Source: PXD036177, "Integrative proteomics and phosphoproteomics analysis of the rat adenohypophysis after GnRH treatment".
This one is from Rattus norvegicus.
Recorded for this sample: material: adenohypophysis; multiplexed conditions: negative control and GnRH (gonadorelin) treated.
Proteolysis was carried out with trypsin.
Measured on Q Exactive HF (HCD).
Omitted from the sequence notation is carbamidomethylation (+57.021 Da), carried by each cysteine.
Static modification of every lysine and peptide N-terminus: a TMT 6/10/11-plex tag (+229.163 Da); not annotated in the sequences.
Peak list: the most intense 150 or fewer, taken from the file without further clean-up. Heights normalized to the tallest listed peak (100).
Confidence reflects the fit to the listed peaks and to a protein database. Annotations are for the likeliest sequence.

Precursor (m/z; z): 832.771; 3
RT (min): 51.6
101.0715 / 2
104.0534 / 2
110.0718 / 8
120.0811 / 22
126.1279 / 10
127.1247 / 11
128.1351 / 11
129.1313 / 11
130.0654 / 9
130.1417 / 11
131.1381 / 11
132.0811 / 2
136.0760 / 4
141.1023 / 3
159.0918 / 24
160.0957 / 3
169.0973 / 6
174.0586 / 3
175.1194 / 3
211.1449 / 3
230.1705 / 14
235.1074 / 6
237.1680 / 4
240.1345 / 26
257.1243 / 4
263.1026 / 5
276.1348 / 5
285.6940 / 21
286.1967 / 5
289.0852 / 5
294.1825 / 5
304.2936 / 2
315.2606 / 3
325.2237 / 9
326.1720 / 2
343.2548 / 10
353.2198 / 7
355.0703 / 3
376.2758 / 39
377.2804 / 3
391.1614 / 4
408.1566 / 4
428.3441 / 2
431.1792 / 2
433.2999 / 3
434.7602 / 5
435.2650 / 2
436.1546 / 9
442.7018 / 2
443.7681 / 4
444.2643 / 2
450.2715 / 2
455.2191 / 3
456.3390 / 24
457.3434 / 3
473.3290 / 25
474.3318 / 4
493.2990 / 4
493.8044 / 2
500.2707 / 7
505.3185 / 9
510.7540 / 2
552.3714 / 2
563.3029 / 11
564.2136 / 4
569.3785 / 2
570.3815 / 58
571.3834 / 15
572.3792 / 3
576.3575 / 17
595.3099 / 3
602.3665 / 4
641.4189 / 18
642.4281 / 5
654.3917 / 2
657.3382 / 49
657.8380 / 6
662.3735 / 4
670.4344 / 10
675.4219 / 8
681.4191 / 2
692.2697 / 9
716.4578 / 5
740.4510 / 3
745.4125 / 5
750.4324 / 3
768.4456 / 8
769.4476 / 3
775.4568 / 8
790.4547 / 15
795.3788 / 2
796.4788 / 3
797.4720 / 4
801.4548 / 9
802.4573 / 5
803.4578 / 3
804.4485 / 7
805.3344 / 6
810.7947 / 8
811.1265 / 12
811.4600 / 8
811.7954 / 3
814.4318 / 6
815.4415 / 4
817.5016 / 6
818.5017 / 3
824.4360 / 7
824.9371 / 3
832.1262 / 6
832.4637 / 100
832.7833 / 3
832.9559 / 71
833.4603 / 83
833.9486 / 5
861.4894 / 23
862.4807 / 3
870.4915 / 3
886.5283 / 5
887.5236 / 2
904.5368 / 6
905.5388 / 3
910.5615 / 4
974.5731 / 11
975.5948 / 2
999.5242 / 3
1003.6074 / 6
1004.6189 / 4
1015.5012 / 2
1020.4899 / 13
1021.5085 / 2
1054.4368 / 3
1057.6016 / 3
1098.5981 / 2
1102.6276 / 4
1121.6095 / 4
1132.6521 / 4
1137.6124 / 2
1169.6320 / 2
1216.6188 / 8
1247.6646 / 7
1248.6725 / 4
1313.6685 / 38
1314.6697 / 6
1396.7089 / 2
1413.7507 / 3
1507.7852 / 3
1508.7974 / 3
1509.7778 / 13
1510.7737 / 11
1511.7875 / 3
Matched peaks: imm. F 120.0811, reporter 126.1279, reporter 127.1247, reporter 128.1351, reporter 129.1313, reporter 130.1417, reporter 131.1381, imm. Y 136.0760, imm. W 159.0918, imm. W isotope 160.0957, cleaved tag 230.1705, y2++ 237.1680, y3++ 285.6940, y3++ isotope 286.1967, a1 315.2606, b1 343.2548, y1 376.2758, y1 isotope 377.2804, a2 428.3441, internal SVED 431.1792, b2 456.3390, b2 isotope 457.3434, y2 473.3290, y2 isotope 474.3318, y3-H2O 552.3714, internal DFDW 564.2136, y3 570.3815, y3 isotope 571.3834, y4 641.4189, y4 isotope 642.4281, b4 716.4578, y5 801.4548, y5 isotope 802.4573, y5 2nd isotope 803.4578, b5 817.5016, b5 isotope 818.5017, b6-H2O 886.5283, b6 904.5368, b6 isotope 905.5388, b7 1003.6074, b7 isotope 1004.6189, b8 1132.6521, b9 1247.6646, b9 isotope 1248.6725, b11 1509.7778, b11 isotope 1510.7737, b11 2nd isotope 1511.7875
Best candidate: LIPYTSVEDFDWCAPPK (0.99)
Calculated monoisotopic mass: 2495.2812 Da | Bond coverage: 14 of 16